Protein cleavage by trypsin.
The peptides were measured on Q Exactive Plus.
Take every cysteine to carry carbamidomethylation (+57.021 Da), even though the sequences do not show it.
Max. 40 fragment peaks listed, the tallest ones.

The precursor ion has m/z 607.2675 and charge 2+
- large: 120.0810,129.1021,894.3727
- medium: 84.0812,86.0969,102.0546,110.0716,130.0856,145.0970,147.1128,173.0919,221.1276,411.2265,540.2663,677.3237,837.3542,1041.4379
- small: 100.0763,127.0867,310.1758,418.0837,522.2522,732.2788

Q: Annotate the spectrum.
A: y1 = 147.11, y2 = 310.18, y3 = 411.23, y4 = 540.27, y5 = 677.32, y6 = 837.35, y7 = 894.37, y8 = 1041.44, b2 = 173.09, y1-18 = 129.10, y1-17 = 130.09, y4-18 = 522.25, a2 = 145.10, immonium K-17 = 84.08, immonium E = 102.05, immonium H = 110.07, immonium F = 120.08

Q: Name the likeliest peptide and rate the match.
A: ATFGCHETYK
ID confidence: 99%